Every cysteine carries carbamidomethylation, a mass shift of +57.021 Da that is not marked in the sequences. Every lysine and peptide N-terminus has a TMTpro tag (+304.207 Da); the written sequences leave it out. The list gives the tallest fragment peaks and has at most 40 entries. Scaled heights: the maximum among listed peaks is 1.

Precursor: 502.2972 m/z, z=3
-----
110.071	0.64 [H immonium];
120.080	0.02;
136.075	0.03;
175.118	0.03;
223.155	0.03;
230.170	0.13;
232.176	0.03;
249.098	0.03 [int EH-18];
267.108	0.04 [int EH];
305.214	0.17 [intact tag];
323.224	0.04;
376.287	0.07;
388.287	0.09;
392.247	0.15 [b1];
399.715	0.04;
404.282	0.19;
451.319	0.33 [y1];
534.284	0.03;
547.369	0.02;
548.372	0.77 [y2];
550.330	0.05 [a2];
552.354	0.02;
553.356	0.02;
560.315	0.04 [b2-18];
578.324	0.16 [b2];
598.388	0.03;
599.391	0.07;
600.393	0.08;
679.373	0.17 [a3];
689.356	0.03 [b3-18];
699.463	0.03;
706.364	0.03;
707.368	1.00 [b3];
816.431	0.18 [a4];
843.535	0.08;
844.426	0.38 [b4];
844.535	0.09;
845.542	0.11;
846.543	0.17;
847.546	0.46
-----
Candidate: SWEHIPK
P(correct): 99%
PTMs: only the fixed ones
Elemental formula: C58[13C]14H111N13[15N]4O17
Mass error: +0.2 ppm
Matched intensity: 68%
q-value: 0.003
From protein: Transmembrane protein 214 (Tmem214, Q8BM55)
Observed mass: 1503.870 Da
Order not shown by the fragments: none

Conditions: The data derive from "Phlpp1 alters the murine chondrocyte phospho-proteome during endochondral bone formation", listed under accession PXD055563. The sample comes from Mus musculus. Digested with trypsin. Instrument for these spectra: Orbitrap Fusion Lumos.